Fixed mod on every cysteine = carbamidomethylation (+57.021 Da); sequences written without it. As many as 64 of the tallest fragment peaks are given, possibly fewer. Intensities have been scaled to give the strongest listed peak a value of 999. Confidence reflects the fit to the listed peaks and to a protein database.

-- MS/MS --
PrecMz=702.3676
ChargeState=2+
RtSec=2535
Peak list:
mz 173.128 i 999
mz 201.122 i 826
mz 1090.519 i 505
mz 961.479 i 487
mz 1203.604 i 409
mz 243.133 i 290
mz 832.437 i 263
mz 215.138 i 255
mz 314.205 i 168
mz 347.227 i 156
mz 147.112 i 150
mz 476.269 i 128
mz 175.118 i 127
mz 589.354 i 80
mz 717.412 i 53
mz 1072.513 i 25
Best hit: SLLEEDQIETVK
Match probability: 99%
Runners-up: n/a
Intensity explained: 97%
Backbone bonds with an ion: 9 of 11
Precursor neutral mass: 1402.721 Da
Order taken from the database: S1-L2, T10-V11
Fragment annotation: 173.128 = a2 | 201.122 = b2 | 1090.519 = y9 | 961.479 = y8 | 1203.604 = y10 | 243.133 = int. LE | 832.437 = y7 | 215.138 = int. LE-CO | 314.205 = b3 | 347.227 = y3 | 147.112 = y1 | 476.269 = y4 | 589.354 = y5 | 717.412 = y6 | 1072.513 = y9-H2O

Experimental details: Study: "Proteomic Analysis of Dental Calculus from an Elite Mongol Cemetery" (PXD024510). Conditions of this sample: organism: Homo sapiens; material: dental calculus (archaeological); extract: SP3 protein extraction, trypsin digest. The protease here was trypsin. These spectra were measured on Q Exactive.